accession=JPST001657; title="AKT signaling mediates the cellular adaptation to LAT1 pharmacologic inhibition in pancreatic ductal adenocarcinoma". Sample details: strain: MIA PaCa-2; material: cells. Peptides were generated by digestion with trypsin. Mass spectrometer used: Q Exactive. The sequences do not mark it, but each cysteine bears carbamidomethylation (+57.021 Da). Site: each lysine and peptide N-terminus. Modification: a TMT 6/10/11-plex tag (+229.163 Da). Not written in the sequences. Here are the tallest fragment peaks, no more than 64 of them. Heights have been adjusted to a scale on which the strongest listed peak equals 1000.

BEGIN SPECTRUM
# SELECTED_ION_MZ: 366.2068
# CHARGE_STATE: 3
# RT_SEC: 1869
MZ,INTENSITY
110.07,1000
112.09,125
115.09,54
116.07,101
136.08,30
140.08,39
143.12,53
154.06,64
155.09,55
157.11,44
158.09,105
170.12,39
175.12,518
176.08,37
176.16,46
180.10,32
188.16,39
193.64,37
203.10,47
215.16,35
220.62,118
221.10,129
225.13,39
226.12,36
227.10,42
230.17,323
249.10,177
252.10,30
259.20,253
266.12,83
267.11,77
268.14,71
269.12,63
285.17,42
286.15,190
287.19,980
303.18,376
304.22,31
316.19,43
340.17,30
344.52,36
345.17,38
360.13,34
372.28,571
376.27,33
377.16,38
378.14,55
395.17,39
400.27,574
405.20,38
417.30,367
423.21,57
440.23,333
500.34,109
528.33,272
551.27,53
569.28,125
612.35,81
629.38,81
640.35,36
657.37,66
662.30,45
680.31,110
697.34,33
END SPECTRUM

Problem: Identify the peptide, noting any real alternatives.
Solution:
1. GLQEHQR - 99%

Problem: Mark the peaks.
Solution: imm H (110.07), b1 (287.19), b2 (400.27), a2 (372.28), y1 (175.12), y2 (303.18), y3 (440.23), whole tag (230.17), b3 (528.33), a1 (259.20), y2-NH3 (286.15), int EH-H2O (249.10), imm R-NH3 (112.09), y4 (569.28), y3²⁺ (220.62), y5-NH3 (680.31), a3 (500.34), y1-NH3 (158.09), int HQ (266.12), a4 (629.38), int EH (267.11), b4 (657.37), y3-NH3 (423.21), y4-H2O (551.27), y1-H2O (157.11), y2-H2O (285.17), int QEH (395.17), int QEH-H2O (377.16), b4-NH3 (640.35), y5 (697.34), y5-H2O²⁺ (340.17)